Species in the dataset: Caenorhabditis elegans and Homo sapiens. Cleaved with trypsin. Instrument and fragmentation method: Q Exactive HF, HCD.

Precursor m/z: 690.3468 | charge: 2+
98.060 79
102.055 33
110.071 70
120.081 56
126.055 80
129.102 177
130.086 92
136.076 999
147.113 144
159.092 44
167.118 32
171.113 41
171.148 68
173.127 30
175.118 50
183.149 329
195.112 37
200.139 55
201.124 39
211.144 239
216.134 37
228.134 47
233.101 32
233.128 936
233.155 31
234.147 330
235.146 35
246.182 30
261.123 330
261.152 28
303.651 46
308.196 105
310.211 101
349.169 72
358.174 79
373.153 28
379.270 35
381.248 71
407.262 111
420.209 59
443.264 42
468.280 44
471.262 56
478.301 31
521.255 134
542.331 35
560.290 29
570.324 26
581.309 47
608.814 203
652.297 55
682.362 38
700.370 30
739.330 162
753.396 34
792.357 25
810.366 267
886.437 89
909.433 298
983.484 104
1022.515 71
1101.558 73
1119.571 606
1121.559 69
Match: YPPIVASMTADSK (prob. 99%)
Mods: none; Molecular formula: C61H98N14O20S; Explained intensity: 83%; Bond coverage: 12 of 12; Organism: Homo sapiens; Stretches of unproven order: none
Matched peaks:
129.102,y1-H2O
130.086,y1-NH3
136.076,imm Y
147.113,y1
167.118,internal PP-CO
171.113,internal VA
183.149,internal PI-CO
195.112,internal PP
211.144,internal PI
216.134,y2-H2O
233.128,a2
234.147,y2
261.123,b2
308.196,internal PPI
310.211,internal PIV
349.169,y3
358.174,b3
381.248,internal PIVA
407.262,internal PPIV
420.209,y4
443.264,a4
468.280,internal PIVAS
471.262,b4
478.301,internal PPIVA
521.255,y5
542.331,a5
560.290,y11²⁺
570.324,b5
608.814,y12²⁺
652.297,y6
739.330,y7
792.357,y8-H2O
810.366,y8
909.433,y9
1022.515,y10
1101.558,y11-H2O
1119.571,y11